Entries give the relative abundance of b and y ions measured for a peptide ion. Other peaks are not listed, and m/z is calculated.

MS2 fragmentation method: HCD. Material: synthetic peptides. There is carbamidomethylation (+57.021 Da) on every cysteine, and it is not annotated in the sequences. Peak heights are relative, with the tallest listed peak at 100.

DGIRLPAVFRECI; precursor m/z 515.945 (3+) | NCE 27
132.10 [10] <y1>
173.06 [2] <b2>
278.17 [5] <b5^2>
286.14 [1] <b3>
292.13 [4] <y2>
326.69 [20] <b6^2>
362.21 [21] <b7^2>
362.68 [8] <y5^2>
411.75 [8] <b8^2>
412.21 [13] <y6^2>
421.18 [2] <y3>
442.24 [6] <b4>
496.26 [8] <y8^2>
555.32 [28] <b5>
563.33 [10] <b10^2>
577.28 [17] <y4>
627.85 [12] <b11^2>
630.85 [17] <y10^2>
687.39 [12] <y11^2>
707.87 [63] <b12^2>
715.90 [6] <y12^2>
723.41 [100] <b7>
724.34 [98] <y5>
822.48 [19] <b8>
823.41 [33] <y6>
894.45 [11] <y7>
991.50 [2] <y8>

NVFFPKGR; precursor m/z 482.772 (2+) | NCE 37
175.12 [14] <y1>
214.12 [47] <b2>
229.15 [16] <y4^2>
232.14 [8] <y2>
302.68 [9] <y5^2>
360.24 [6] <y3>
361.19 [17] <b3>
376.22 [4] <y6^2>
425.75 [2] <y7^2>
457.29 [100] <y4>
604.36 [50] <y5>
751.42 [90] <y6>
850.49 [2] <y7>

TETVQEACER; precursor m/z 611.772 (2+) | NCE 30
175.12 [7] <y1>
231.10 [56] <b2>
304.16 [4] <y2>
332.15 [29] <b3>
396.67 [7] <y6^2>
431.21 [5] <b4>
446.20 [1] <y7^2>
464.19 [12] <y3>
496.73 [1] <y8^2>
535.23 [31] <y4>
559.27 [1] <b5>
664.27 [48] <y5>
792.33 [100] <y6>
891.40 [38] <y7>
992.45 [68] <y8>

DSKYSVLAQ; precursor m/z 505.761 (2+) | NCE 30
147.08 [100] <y1>
218.11 [62] <y2>
331.16 [3] <b3>
331.20 [4] <y3>
397.21 [2] <b7^2>
494.22 [4] <b4>
581.26 [5] <b5>
680.33 [22] <b6>
793.41 [14] <b7>
808.46 [2] <y7>
864.45 [9] <b8>